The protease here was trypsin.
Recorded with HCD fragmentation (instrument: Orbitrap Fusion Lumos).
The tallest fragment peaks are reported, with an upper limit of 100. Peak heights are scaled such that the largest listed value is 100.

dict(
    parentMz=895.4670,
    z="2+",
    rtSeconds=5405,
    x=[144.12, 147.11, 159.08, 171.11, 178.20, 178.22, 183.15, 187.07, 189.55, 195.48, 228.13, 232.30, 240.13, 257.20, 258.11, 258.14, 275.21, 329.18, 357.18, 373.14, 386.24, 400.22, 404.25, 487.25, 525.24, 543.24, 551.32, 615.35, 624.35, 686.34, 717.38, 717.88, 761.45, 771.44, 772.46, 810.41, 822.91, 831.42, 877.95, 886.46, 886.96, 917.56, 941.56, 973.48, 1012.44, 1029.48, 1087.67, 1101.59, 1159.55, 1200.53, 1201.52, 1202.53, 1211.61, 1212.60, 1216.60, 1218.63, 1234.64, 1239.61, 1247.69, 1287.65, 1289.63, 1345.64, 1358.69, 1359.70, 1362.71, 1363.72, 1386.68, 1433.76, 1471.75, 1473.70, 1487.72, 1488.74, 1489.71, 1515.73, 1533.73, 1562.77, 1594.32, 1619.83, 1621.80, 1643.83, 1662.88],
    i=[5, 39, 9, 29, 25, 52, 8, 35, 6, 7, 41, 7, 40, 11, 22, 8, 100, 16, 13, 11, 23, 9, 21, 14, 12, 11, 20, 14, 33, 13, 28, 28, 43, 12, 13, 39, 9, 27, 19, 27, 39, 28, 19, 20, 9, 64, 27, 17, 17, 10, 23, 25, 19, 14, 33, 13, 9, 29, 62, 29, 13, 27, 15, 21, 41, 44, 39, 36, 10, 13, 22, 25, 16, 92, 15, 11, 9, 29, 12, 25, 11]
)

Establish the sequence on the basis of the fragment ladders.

The precursor, m/z 895.4670 with charge state 2+, has neutral mass 1788.919 Da.

Reading from the C-terminal end, the y series starts at water plus a proton (19.018):
y1 147.11: +128.09 = K
y2 275.21: +128.10 = K
y3 404.25: +129.04 = E
y4 551.32: +147.07 = F
y6 761.45: +210.13 = tentatively L/I + P, order unknown
y7 917.56: +156.11 = R
y9 1087.67: +170.11 = tentatively A + V, or G + L/I, order unknown
y10 1247.69: +160.02 = C(+57.02)
y11 1362.71: +115.02 = D
y12 1433.76: +71.05 = A
y(n) 1619.83: +186.07 = tentatively W, or A + D, or E + G, order unknown
From the last y ion to the intact peptide (MH+): 170.10 = tentatively A + V, or G + L/I, order unknown

b ions: N-terminus first, starting mass one proton (1.007):
b2 171.11: +170.10 = tentatively A + V, or G + L/I, order unknown
b3 228.13: +57.02 = G
b4 357.18: +129.05 = E
b(n) 543.24: +186.06 = tentatively W, or A + D, or E + G, order unknown
b(n) 1029.48: +486.24 = a gap, left open
b(n) 1239.61: +210.13 = tentatively L/I + P, order unknown
b(n) 1386.68: +147.07 = F
b(n) 1515.73: +129.05 = E
b(n) 1643.83: +128.10 = K
From the final b ion to the whole peptide (MH+ minus water): 128.09 = K

So far the sequence reads <gap 170.10>GEADC(+57.02)<gap 170.11>R<gap 210.13>FEKK, with masses in place of the unread parts.

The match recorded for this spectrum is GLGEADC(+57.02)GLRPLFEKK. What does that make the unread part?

Gap 170.10 -> GL (170.106)
Gap 170.11 -> GL (170.106)
Gap 210.13 -> PL (210.137)
Peptide mass: 1788.919 Da (calculated).

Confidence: near certain
Ion assignments:
275.21  y2
1515.73  b14
1029.48  b10
1247.69  y10
1363.72  y11 M+1
761.45  y6
228.13  b3
1362.71  y11
810.41  y14²⁺
1386.68  b13
886.96  prec-NH3²⁺
147.11  y1
1433.76  y12
187.07  int. GE
624.35  y10²⁺
171.11  b2
1239.61  b12
1619.83  y14
717.88  y12²⁺ M+1
717.38  y12²⁺
917.56  y7
886.46  prec-H2O²⁺
1087.67  y9
1643.83  b15
386.24  y3-H2O
258.11  int. GEA
404.25  y3
551.32  y4
1211.61  a12
329.18  a4
1358.69  a13
487.25  int. PLFE
615.35  y10-H2O²⁺
357.18  b4
525.24  b6-H2O
257.20  y2-H2O
373.14  int. GEAD
543.24  b6
159.08  int. GE-CO
1012.44  b10-NH3